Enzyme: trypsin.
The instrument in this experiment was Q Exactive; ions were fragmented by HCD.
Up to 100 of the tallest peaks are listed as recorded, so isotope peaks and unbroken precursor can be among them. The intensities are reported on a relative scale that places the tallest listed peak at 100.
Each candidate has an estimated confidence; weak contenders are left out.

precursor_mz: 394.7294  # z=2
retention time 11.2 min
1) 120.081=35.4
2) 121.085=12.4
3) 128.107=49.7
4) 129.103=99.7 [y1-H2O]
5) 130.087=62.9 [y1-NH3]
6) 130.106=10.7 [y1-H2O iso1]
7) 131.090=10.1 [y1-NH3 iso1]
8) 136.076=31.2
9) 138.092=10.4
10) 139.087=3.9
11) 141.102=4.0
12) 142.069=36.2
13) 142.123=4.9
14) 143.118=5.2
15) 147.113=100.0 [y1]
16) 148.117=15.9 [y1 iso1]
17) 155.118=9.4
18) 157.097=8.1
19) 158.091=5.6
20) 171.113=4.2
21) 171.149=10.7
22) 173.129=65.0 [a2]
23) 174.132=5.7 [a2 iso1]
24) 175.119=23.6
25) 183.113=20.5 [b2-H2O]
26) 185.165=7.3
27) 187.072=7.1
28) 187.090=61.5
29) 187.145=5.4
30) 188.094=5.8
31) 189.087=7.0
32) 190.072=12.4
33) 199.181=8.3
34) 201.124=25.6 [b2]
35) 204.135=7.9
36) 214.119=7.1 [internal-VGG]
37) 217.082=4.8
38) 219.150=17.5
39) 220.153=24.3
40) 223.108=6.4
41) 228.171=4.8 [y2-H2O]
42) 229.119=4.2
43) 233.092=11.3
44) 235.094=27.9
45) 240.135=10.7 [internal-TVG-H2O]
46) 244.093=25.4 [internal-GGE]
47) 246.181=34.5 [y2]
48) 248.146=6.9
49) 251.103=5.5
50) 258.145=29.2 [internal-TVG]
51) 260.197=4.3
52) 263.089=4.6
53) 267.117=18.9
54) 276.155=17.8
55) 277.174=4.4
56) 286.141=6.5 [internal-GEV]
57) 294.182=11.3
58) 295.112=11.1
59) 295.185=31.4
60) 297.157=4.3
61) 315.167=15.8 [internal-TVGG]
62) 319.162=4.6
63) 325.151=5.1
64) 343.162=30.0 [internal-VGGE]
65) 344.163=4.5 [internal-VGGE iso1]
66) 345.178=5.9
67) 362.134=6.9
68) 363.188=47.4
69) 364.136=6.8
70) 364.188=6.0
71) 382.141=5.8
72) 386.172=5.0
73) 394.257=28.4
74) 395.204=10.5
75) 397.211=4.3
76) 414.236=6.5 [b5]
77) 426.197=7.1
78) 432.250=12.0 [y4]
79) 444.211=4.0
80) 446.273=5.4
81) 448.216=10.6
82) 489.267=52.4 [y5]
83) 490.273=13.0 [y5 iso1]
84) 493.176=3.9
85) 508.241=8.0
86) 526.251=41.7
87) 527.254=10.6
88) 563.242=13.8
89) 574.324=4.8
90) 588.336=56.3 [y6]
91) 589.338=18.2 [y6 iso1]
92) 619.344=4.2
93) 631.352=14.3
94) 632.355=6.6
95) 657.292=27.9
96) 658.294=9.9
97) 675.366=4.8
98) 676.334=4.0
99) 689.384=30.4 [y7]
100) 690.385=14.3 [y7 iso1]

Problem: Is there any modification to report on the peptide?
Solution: No reportable modification.

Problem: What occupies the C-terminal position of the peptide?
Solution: Lysine, i.e. K.

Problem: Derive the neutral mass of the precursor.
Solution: The m/z less the proton mass (1.00728), all multiplied by 2, is 787.444 Da.

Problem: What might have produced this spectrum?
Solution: VTVGGEVK (confidence 0.99)